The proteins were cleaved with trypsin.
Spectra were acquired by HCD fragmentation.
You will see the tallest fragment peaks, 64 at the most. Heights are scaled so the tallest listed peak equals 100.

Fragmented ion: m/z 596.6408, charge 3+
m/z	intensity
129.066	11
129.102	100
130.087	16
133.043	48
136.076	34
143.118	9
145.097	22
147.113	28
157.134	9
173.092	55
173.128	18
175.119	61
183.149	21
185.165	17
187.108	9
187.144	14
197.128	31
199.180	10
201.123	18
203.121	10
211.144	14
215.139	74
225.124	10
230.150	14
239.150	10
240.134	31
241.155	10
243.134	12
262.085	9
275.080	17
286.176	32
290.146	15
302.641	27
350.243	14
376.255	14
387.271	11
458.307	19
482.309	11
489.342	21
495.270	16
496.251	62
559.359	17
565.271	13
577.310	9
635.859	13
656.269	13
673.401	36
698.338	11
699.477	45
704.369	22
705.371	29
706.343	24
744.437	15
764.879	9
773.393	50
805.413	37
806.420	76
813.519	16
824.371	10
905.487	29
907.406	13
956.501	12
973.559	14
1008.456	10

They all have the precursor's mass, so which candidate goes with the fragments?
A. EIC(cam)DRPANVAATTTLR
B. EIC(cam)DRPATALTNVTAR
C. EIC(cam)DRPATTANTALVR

Option C. b and y ions matched to peaks: 4 for A, 4 for B and 9 for C.

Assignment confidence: near certain, 99%
Assignments:
133.04: immonium C(cam)
175.12: y(1)
215.14: a(2)
225.12: b(2)-18
243.13: b(2)
286.18: int TAL
387.27: y(3)
458.31: y(4)
559.36: y(5)
635.86: y(12)^2
673.40: y(6)
744.44: y(7)
764.88: y(14)-17^2
773.39: y(14)^2
824.37: b(7)-18